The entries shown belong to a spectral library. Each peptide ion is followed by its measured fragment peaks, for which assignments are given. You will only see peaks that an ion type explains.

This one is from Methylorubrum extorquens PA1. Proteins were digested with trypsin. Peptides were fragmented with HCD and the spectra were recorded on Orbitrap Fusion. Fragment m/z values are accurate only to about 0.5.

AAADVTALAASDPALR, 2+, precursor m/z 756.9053
(115.20,9%) "a2"
(143.09,10%) "b2"
(175.20,17%) "y1"
(214.05,10%) "b3"
(329.16,34%) "b4"
(400.29,27%) "a5"
(456.24,100%) "y4"
(457.24,13%) "y4 13C"
(511.38,10%) "b6-18"
(529.34,9%) "b6"
(571.34,15%) "y5"
(582.29,22%) "b7-18"
(600.40,23%) "b7"
(650.51,8%) "y13^2"
(658.36,23%) "y6"
(659.36,13%) "y6 13C"
(695.44,8%) "b8-18"
(729.60,59%) "y7"
(730.60,13%) "y7 13C"
(748.16,8%) "precursor-18^2"
(766.38,20%) "b9-18"
(800.53,67%) "y8"
(801.58,16%) "y8 13C"
(837.53,9%) "b10-18"
(913.63,53%) "y9"
(914.53,11%) "y9 13C"
(984.66,28%) "y10"
(1085.64,59%) "y11"
(1086.73,8%) "y11 13C"
How sure: near certain

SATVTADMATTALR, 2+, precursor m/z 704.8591
(175.09,16%) "y1"
(242.07,53%) "b3-18"
(260.02,39%) "b3"
(288.24,12%) "y2"
(331.27,10%) "a4"
(341.18,33%) "b4-18 or y3-18"
(359.21,8%) "b4 or y3"
(442.27,22%) "b5-18 or y4-18"
(460.46,12%) "y4 or b5"
(531.23,8%) "b6"
(561.48,20%) "y5"
(628.48,25%) "b7-18"
(632.49,29%) "y6"
(759.45,14%) "b8-18"
(763.40,28%) "y7"
(777.51,12%) "b8"
(878.50,49%) "y8"
(879.53,8%) "y8 13C"
(949.61,53%) "y9"
(1050.61,100%) "y10"
(1051.44,26%) "y10 13C"
(1149.72,11%) "y11"
How sure: near certain